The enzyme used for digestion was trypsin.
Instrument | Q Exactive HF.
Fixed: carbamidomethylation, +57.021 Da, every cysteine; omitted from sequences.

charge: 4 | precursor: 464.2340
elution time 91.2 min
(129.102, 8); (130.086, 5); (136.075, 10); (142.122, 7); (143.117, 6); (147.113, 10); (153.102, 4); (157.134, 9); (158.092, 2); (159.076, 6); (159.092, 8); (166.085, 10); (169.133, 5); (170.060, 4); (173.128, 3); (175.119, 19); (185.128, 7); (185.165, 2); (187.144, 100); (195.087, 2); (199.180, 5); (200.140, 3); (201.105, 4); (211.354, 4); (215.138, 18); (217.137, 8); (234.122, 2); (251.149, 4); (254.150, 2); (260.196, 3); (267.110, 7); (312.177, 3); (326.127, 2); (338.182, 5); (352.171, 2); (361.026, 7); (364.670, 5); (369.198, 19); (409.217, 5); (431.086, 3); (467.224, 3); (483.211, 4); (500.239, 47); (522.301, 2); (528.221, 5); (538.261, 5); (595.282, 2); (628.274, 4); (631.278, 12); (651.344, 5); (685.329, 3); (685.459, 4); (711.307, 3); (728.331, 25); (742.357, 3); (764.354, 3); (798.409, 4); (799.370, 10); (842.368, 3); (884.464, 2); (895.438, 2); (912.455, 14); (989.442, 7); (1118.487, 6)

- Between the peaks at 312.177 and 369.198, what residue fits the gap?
  Spacing 57.021 -> glycine (G), residue mass 57.021.

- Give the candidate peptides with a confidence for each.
  TIIASLHEFNPMMGHR
How sure: 99%

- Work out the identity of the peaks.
  157.134 -> internal-IA-CO | 158.092 -> y1-NH3 | 159.076 -> internal-AS | 175.119 -> y1 | 185.128 -> internal-IA | 187.144 -> a2 | 195.087 -> internal-GH | 215.138 -> b2 | 251.149 -> internal-LH | 267.110 -> internal-HE | 312.177 -> y2 | 326.127 -> internal-MGH | 338.182 -> internal-SLH | 352.171 -> y3-NH3 | 364.670 -> y6^2 | 369.198 -> y3 | 409.217 -> internal-ASLH | 467.224 -> internal-SLHE | 483.211 -> y4-NH3 | 500.239 -> y4 | 528.221 -> internal-HEFN | 628.274 -> y10^2 | 631.278 -> y5 | 711.307 -> y6-NH3 | 728.331 -> y6 | 842.368 -> y7 | 989.442 -> y8 | 1118.487 -> y9

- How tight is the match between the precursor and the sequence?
  Computed m/z 464.2342, giving -0.4 ppm error.

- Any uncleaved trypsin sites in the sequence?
  None present.

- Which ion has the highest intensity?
  That peak, m/z 187.144, is a2: the first 2 residues (TI), charge 1+, minus CO.

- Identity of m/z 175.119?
  mz=175.119; ion=y1; description=the last residue (R), charge 1+